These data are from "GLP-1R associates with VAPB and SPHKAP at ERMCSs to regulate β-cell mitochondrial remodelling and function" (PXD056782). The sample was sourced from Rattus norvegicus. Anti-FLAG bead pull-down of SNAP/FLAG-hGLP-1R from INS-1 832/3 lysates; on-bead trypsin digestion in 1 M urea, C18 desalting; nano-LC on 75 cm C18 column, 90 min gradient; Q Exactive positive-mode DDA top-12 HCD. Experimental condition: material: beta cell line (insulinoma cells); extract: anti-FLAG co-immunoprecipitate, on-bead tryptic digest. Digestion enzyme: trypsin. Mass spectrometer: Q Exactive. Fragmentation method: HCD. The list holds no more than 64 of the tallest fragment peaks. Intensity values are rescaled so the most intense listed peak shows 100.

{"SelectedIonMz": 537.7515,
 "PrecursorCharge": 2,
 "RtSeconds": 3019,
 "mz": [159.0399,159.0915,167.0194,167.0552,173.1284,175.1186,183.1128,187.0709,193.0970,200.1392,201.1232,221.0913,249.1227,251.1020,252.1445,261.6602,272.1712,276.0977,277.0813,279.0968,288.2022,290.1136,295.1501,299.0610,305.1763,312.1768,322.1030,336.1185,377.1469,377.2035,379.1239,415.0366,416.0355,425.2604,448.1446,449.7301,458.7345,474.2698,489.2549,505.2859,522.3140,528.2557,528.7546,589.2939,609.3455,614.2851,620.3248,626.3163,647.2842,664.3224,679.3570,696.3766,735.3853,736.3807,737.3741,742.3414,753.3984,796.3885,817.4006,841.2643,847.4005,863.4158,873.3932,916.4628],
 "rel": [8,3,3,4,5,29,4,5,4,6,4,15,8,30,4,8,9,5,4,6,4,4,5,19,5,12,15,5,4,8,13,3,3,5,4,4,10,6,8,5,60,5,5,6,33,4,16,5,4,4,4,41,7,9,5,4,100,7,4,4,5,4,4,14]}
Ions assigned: 159.0399 [b1] | 175.1186 [y1] | 193.0970 [internal YG-CO] | 221.0913 [internal YG] | 261.6602 [y4^2] | 295.1501 [y2-NH3] | 305.1763 [y5^2] | 312.1768 [y2] | 322.1030 [b2] | 377.2035 [y7^2] | 379.1239 [b3] | 425.2604 [y3] | 448.1446 [b4-H2O] | 449.7301 [y8-H2O^2] | 458.7345 [y8^2] | 505.2859 [y4-NH3] | 522.3140 [y4] | 609.3455 [y5] | 679.3570 [y6-NH3] | 696.3766 [y6] | 735.3853 [y7-H2O] | 753.3984 [y7] | 916.4628 [y8]
Proposed sequence: [+43.0058]-DYGSSPLHR, 90%
Mods: carbamylation on the N-terminus | Formula: C45H67N15O16 | Mass error: -0.5 ppm | Cleavages seen: 8 of 8 | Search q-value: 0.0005 | Measured neutral mass: 1073.488 Da | Stretches of unproven order: none